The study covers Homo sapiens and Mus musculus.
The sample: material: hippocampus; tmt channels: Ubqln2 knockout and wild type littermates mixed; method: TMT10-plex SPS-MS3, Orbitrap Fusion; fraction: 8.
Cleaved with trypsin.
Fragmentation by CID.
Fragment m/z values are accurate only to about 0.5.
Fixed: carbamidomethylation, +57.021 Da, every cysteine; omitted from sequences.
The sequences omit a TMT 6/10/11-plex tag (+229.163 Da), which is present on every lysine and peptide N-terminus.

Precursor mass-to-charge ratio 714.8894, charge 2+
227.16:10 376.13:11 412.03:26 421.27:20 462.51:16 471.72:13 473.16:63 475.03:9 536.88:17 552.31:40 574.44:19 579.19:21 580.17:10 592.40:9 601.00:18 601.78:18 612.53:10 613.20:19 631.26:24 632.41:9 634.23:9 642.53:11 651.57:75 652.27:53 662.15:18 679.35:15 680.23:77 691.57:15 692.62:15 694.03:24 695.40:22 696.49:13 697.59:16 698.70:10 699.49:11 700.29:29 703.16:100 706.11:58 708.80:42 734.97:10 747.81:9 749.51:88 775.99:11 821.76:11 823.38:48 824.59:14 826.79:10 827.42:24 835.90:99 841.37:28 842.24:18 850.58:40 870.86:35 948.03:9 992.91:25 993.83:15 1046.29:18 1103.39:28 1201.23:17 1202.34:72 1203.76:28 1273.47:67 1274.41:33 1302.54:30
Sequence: GFLSDTPVGVAH (confidence 99%)
Modified residues: only the fixed ones; Matched intensity: 29%; Observed mass: 1427.764 Da; Termini: one end was not made by the enzyme; Order not shown by the fragments: G1-S4, P7-V8
Identified fragments: y2 = 227.16; y6 = 579.19; y7 = 680.23; b4 = 634.23; b5 = 749.51; b8 = 1046.29; b9 = 1103.39; b10 = 1202.34; b11 = 1273.47; y7-18 = 662.15; precursor-18^2 = 706.11; y6 isotope = 580.17; b11 isotope = 1274.41